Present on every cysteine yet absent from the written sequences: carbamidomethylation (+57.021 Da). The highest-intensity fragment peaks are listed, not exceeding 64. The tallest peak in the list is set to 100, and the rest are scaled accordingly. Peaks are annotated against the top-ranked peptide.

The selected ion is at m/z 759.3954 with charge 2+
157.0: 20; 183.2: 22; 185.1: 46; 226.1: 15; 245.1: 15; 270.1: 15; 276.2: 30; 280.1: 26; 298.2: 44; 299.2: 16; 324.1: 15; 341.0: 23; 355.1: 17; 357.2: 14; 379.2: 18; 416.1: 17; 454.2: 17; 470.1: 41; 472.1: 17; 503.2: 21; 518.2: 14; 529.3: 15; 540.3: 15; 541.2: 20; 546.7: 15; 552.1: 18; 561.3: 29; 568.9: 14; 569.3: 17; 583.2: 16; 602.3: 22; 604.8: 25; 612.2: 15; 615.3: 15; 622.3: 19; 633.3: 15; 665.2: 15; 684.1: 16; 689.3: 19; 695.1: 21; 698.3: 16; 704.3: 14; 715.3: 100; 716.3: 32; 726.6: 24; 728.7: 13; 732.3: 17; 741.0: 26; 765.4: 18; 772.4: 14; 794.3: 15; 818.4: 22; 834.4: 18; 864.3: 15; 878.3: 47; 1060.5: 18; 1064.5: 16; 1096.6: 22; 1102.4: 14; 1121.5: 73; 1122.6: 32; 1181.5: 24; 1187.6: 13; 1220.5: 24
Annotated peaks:
mz,ion
503.2,y4+
715.3,y6+ +PD
878.3,y7+ +Y
1064.5,y9+ +SV
1121.5,y10+ +G
561.3,y10++
1220.5,y11+ +V
185.1,b2+ +SP
298.2,b3+ +I
454.2,b5+ +VG
541.2,b6+ +S
698.3,y6-NH3+
280.1,b3-H2O+
379.2,b4-H2O+
622.3,b7-H2O+
157.0,a2+
270.1,a3+
716.3,y6+ iso1
1122.6,y10+ iso1
Proposed sequence: SPIVGSVYPDQEVK, 0.99
Elemental formula: C68H108N16O23 | Intensity explained: 43% | Bond coverage: 8 of 13 | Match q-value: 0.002 | Organism: Trichodesmium erythraeum | Neutral mass: 1516.776 Da | Stretches of unproven order: S1-P2, P9-D10, Q11-K14

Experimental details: The sample was taken from Trichodesmium erythraeum IMS101. Sample details: strain: IMS101. Protein digestion was performed with trypsin. MS instrument: Orbitrap Fusion. Fragments were measured at unit resolution, so match them within 0.5 m/z.